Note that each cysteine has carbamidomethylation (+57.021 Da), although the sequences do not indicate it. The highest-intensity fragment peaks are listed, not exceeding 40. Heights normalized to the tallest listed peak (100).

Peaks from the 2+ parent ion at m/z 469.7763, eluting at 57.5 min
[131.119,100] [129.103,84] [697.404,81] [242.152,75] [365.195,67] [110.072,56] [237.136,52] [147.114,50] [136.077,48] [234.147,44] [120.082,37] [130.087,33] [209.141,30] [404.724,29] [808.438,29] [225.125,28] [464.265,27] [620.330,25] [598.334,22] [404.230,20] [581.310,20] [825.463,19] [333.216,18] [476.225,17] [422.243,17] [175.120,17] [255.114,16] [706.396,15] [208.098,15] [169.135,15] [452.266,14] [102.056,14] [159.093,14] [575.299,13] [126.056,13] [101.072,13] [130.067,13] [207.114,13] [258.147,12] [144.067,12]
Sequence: LQVQHVSK, probability 99%
Chemical formula: C41H71N13O12 | Calculated mass: 937.5345 Da | Precursor error: +3.8 ppm | Matched intensity: 66% | Bond coverage: 6 of 7 | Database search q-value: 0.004 | Termini: one end was not made by the enzyme | Order not fixed by the main ion series: Q4-H5
Interpreted peaks: 101.07 imm. Q, 110.07 imm. H, 129.10 y1-H2O, 130.09 y1-NH3, 147.11 y1, 209.14 internal HV-CO, 225.13 b2-NH3, 234.15 y2, 237.14 internal HV, 242.15 b2, 333.22 y3, 365.20 internal VQH, 404.23 y7-H2O++, 404.72 y7-NH3++, 452.27 y4-H2O, 464.27 internal VQHV, 581.31 y5-NH3, 598.33 y5, 697.40 y6, 808.44 y7-NH3, 825.46 y7

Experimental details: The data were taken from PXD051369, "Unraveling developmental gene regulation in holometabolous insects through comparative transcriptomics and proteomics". Source organism: Bombyx mori. Cleavage enzyme: trypsin. The fragmentation method was HCD, and the measurements were made on Orbitrap Exploris 480.